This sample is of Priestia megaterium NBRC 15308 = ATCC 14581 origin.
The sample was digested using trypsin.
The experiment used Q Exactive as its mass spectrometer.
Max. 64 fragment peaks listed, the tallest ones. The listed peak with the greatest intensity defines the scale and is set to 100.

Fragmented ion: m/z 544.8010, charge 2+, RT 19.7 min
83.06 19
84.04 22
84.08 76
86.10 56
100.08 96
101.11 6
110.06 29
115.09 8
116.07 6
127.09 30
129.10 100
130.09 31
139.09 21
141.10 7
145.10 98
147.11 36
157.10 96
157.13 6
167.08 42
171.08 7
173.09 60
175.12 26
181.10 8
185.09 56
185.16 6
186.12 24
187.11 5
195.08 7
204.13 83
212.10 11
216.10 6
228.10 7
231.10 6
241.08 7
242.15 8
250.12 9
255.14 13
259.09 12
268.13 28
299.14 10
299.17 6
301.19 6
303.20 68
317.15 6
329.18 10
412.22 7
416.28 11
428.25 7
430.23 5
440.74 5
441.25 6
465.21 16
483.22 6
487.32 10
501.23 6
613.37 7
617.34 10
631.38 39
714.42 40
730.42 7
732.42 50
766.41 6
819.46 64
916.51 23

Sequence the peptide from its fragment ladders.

A precursor at m/z 544.8010 with charge 2+ means a neutral mass of 1087.587 Da.

y series from the C-terminal end, starting value H2O + H+ (19.018):
y1 147.11: +128.09 = K
y2 204.13: +57.02 = G
y3 303.20: +99.07 = V
y4 416.28: +113.08 = L/I
y5 487.32: +71.04 = A
y7 631.38: +144.06 = a gap consistent with G + S
y8 732.42: +101.04 = T
y9 819.46: +87.04 = S
y10 916.51: +97.05 = P
Spacing between the final y ion and MH+: 172.08 = a gap consistent with A + T

Reading, N- to C-terminus: <gap 172.08>PST<gap 144.06>ALVGK (unresolved stretches are given as masses). Read L as L or I.

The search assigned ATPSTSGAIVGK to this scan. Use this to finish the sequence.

AT weighs 172.085, for the gap of 172.08.
SG weighs 144.053, for the gap of 144.06.
Whole peptide: calculated 1087.587 Da, measured 1087.587.

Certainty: confident
Interpreted peaks: 84.08: imm. K-NH3, 86.10: imm. L/I, 101.11: imm. K, 129.10: y(1)-H2O+, 130.09: y(1)-NH3+, 145.10: a(2)+, 147.11: y(1)+, 157.10: int VG, 167.08: int PS-H2O, 173.09: b(2)+, 185.09: int PS, 186.12: y(2)-H2O+, 187.11: y(2)-NH3+, 204.13: y(2)+, 216.10: int SGA, 242.15: a(3)+, 303.20: y(3)+, 317.15: int TSGA, 329.18: int SGAI, 416.28: y(4)+, 487.32: y(5)+, 613.37: y(7)-H2O+, 631.38: y(7)+, 714.42: y(8)-H2O+, 732.42: y(8)+, 819.46: y(9)+, 916.51: y(10)+